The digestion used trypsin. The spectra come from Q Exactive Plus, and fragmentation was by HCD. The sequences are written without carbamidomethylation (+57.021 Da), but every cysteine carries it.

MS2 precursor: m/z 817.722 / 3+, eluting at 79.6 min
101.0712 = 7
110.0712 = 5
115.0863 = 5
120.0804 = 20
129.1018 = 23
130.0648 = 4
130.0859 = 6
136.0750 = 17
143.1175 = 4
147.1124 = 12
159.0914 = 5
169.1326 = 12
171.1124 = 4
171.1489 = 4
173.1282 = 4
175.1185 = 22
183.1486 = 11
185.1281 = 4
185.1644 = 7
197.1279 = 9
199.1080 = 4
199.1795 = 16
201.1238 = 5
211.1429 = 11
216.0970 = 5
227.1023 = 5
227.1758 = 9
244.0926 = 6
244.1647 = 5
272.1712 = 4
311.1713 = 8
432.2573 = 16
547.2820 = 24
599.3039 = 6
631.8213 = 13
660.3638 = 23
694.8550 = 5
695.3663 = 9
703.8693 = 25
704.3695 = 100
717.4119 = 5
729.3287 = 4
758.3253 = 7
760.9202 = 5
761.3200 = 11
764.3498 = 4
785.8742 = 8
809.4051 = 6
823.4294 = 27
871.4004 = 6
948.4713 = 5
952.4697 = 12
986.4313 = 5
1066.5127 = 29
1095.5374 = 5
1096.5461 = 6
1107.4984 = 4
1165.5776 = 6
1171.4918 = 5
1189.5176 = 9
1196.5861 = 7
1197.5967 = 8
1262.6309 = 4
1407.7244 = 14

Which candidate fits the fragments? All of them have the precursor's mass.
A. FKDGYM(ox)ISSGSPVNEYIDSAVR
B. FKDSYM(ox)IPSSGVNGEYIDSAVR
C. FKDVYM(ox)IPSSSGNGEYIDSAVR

Option A.

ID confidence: firm, 99%
Interpreted peaks: immonium F 120.0804, immonium Y 136.0750, y1+ 175.1185, b4-NH3++ 216.0970, int. PVN 311.1713, y4+ 432.2573, y5+ 547.2820, y11++ 631.8213, y6+ 660.3638, y7+ 823.4294, b7+ 871.4004, y8+ 952.4697, y9+ 1066.5127, y10+ 1165.5776, b11+ 1189.5176, y11+ 1262.6309